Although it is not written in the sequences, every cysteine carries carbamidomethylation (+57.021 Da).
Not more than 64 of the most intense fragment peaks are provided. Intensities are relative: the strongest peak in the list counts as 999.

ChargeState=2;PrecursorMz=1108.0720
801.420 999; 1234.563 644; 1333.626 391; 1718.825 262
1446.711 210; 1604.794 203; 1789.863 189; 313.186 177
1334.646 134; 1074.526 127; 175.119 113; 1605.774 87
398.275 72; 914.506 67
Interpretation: ALAGLANGTLVCCLPGSTNAVR
How sure: 99%
Competing matches: nothing close
Modified residues: only the fixed ones
Precursor error: +2.0 ppm
Explained intensity: 92%
Cleavages seen: 11 of 21
Taxon: Pseudomonas putida
Precursor neutral mass: 2214.129 Da
Residues whose order the peaks leave open: A1-G4, G8-T9, P15-V21
What each peak is:
175.12: y1
313.19: b4
801.42: y8
914.51: y9
1074.53: y10
1234.56: y11
1333.63: y12
1446.71: y13
1604.79: y15
1718.83: y16
1789.86: y17

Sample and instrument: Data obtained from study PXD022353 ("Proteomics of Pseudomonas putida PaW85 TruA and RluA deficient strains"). Sample species: Pseudomonas putida KT2440. Sample conditions: strain: PaW85 (KT2440 isogenic); material: whole cells; genotype: truA deletion; medium: M9 glucose + casamino acids; time: mid-log phase. The proteins had been digested by trypsin. Spectra were acquired on LTQ Orbitrap XL.